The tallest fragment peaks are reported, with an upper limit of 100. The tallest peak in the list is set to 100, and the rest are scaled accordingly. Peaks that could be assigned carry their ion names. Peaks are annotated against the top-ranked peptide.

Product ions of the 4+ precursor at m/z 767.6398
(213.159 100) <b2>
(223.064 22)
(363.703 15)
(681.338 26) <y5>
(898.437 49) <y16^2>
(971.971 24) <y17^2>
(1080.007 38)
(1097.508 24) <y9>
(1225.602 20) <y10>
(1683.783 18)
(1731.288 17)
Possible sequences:
* LVLAGDDLLSQFGGTAFHKGMIDFMVER: possible
Neutral mass: 3066.530 Da

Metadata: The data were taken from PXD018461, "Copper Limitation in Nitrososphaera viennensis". Organism(s): Nitrososphaera viennensis EN76. Sample conditions: strain: EN76; material: cells; treatment: copper limitation (TETA chelator); time: 13 days; extract: TRIzol protein extract. Proteins were digested with trypsin. MS used: Q Exactive Plus. Fragments with a clear isotope pattern were recalculated as singly charged ions.